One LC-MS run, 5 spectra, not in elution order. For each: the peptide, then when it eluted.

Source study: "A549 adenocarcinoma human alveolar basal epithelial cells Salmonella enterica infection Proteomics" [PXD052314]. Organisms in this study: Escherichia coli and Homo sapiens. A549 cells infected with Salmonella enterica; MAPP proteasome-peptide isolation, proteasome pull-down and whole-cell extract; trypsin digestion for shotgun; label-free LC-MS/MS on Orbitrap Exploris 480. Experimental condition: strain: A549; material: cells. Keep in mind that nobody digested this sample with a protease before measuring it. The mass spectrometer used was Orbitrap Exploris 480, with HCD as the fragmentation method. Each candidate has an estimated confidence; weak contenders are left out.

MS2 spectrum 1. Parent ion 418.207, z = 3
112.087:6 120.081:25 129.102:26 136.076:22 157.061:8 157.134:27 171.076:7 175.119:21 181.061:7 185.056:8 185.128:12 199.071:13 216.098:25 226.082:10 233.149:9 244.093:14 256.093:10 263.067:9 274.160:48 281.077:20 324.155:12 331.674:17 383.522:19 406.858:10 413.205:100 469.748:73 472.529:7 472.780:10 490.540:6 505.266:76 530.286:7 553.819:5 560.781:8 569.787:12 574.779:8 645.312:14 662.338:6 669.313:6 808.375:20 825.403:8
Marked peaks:
175.119 y1
274.160 y4 2+
662.338 y5
331.674 y5 2+
825.403 y6
413.205 y6 2+
469.748 y7 2+
505.266 y8 2+
569.787 y9 2+
244.093 b2
530.286 y4-NH3
645.312 y5-NH3
808.375 y6-NH3
560.781 y9-H2O 2+
226.082 b2-H2O
216.098 a2
157.134 int. AI-CO
185.128 int. AI
112.087 R-NH3 immonium
136.076 Y immonium
Likeliest peptide: NEAIYDICRR 99%
Eluted at 42.5 min

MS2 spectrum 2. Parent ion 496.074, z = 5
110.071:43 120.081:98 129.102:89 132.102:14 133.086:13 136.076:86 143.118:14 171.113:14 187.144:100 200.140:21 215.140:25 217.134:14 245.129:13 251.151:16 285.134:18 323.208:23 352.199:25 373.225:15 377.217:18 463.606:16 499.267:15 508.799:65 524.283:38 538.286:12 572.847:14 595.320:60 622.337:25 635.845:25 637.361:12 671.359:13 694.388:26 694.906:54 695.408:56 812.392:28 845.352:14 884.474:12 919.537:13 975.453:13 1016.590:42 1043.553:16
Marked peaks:
377.217 y3
524.283 y4
595.320 y5
694.388 y6
919.537 y8
1016.590 y9
508.799 y9 2+
572.847 y10 2+
694.906 y12 2+
463.606 y12 3+
884.474 y15 2+
622.337 y16 3+
671.359 y17 3+
215.140 b2
187.144 a2
143.118 int. VA-CO
171.113 int. VA
217.134 int. FP-CO
245.129 int. FP
251.151 int. IH
285.134 int. HF
323.208 int. KPP
352.199 int. TIH
373.225 int. PFK
499.267 int. TIHF
110.071 H immonium
120.081 F immonium
136.076 Y immonium
695.408 y12 2+ 13C
Likeliest peptide: LTIHFPTDYPFKPPKVAFTTR 99%
Eluted at 71.8 min

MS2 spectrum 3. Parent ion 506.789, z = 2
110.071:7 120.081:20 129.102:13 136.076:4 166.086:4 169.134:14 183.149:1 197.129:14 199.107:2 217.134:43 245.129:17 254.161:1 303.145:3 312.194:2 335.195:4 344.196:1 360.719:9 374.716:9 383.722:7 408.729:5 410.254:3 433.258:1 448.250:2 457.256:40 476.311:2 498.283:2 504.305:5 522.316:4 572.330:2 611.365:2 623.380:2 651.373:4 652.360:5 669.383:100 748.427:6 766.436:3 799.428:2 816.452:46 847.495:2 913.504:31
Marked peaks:
166.086 y1
303.145 y2
572.330 y4
669.383 y5
335.195 y5 2+
816.452 y6
408.729 y6 2+
913.504 y7
457.256 y7 2+
197.129 b2
344.196 b3
847.495 b7
652.360 y5-NH3
799.428 y6-NH3
169.134 a2
217.134 int. PF-CO
245.129 int. PF
254.161 int. PR
498.283 int. PFPR
504.305 int. PRLH
611.365 int. PFPRL
748.427 int. PFPRLH
110.071 H immonium
120.081 F immonium
Likeliest peptide: VPFPRLHF 99%
Eluted at 71.1 min

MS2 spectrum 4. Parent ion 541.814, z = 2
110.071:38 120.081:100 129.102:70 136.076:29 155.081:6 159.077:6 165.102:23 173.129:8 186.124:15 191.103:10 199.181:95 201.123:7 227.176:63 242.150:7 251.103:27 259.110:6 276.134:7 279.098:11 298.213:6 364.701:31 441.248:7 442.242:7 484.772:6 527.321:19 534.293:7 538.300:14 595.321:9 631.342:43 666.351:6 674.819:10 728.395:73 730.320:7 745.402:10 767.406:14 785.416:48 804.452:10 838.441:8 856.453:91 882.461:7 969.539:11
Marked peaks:
191.103 y2
534.293 y6
631.342 y7
728.395 y8
364.701 y8 2+
785.416 y9
856.453 y10
969.539 y11
227.176 b2
298.213 b3
767.406 y9-H2O
838.441 y10-H2O
199.181 a2
155.081 int. GP
159.077 int. GT
186.124 int. GK
242.150 int. LAG
441.248 int. PGTGK
538.300 int. PPGTGK
Likeliest peptide: LLAGPPGTGKTA 99%
Eluted at 33.4 min

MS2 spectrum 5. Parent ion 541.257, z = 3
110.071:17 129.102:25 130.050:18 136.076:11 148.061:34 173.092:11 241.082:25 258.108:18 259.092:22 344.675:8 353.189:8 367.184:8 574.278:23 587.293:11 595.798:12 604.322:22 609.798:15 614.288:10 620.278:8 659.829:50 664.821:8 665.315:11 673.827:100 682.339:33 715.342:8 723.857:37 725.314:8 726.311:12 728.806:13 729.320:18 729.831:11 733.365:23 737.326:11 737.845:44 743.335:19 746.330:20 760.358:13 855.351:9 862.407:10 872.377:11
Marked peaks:
148.061 y1
760.358 y6
604.322 b5
733.365 b6
367.184 b6 2+
862.407 b7
574.278 b9 2+
609.798 b10 2+
673.827 b11 2+
130.050 y1-H2O
258.108 y2-H2O
259.092 y2-NH3
614.288 y5-NH3
743.335 y6-NH3
872.377 y7-NH3
746.330 y12-NH3 2+
587.293 b5-NH3
664.821 b11-H2O 2+
665.315 b11-NH3 2+
136.076 Y immonium
Likeliest peptide: LGRYNEEERAQQE 99%
Eluted at 18.4 min